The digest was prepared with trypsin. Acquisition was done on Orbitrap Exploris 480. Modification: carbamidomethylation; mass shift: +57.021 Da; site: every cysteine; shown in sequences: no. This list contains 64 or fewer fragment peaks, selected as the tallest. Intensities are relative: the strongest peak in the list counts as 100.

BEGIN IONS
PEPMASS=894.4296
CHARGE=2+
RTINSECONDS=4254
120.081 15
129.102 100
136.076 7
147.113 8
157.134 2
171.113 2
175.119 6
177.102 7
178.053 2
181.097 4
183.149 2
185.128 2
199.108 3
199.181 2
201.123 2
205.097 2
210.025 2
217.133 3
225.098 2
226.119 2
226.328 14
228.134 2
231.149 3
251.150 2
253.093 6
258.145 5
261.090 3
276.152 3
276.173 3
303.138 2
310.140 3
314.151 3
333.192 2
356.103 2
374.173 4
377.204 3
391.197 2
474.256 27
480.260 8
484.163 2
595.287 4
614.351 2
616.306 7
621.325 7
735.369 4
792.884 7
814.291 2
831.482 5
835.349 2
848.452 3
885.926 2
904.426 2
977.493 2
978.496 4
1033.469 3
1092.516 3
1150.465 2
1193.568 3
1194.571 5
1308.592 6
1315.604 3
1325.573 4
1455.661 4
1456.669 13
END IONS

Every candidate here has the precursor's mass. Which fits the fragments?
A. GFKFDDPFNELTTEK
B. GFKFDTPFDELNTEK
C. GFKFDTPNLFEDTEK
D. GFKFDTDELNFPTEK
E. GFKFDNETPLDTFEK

Candidate D, GFKFDTDELNFPTEK. A count of matched b and y ions gives 10 for A, 11 for B, 11 for C, 16 for D and 9 for E.

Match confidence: 99%
Peak labels: imm F (120.081); y1-H2O (129.102); y1 (147.113); a2 (177.102); b2 (205.097); y2-H2O (258.145); y2 (276.152); b3 (333.192); y3 (377.204); internal KFD (391.197); y4 (474.256); b4 (480.260); b5 (595.287); y5 (621.325); y6 (735.369); y7 (848.452); y8 (977.493); y9 (1092.516); y10 (1193.568); y11 (1308.592); y12 (1455.661)